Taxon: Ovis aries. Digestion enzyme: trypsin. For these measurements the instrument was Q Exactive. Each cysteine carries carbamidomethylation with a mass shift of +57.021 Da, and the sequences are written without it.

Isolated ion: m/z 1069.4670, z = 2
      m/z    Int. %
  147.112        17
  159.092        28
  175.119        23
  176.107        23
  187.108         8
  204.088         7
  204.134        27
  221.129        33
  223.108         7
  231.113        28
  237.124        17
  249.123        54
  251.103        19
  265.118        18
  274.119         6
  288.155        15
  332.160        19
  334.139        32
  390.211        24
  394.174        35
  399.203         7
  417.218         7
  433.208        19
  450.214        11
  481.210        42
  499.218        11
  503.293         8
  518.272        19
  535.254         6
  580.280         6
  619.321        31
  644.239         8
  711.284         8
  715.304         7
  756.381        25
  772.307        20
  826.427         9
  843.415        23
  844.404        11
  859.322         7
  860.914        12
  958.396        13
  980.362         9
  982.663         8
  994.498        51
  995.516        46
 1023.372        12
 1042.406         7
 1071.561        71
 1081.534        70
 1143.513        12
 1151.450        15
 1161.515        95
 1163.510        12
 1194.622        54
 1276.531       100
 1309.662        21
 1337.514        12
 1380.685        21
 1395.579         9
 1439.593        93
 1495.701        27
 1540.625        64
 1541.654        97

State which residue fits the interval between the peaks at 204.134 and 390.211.
The step is 186.077; tryptophan (W) has residue mass 186.079 and matches it.

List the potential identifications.
FTYSVTYDGCTSHTGAWGK
Confidence in the match: 0.99
Other contenders: none

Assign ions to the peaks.
y1	147.11
Imm-W	159.09
y2-NH3	187.11
y2	204.13
a2	221.13
int. YS-CO	223.11
b2-H2O	231.11
int. TY-CO	237.12
b2	249.12
int. YS	251.10
int. TY	265.12
int. SVT	288.16
y3	390.21
b3-H2O	394.17
b4-H2O	481.21
b4	499.22
y5	518.27
b5-H2O	580.28
y6	619.32
y7	756.38
y8	843.42
b7-H2O	844.40
y11-H2O	1143.51
y11	1161.52
y12	1276.53
y13	1439.59
y14	1540.63

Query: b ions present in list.
b2 and b4.

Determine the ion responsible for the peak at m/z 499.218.
Ion: b4. m/z: 499.218. Corresponds to the first 4 residues (FTYS), charge 1+.

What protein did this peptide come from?
Collagen alpha-1(I) chain (JEQ12_002924, A0A835ZZ30), residues 1462 to 1480 (other genes whose proteins hold it: 2).

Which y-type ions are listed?
y1, y2, y3, y5, y6, y7, y8, y11, y12, y13 and y14.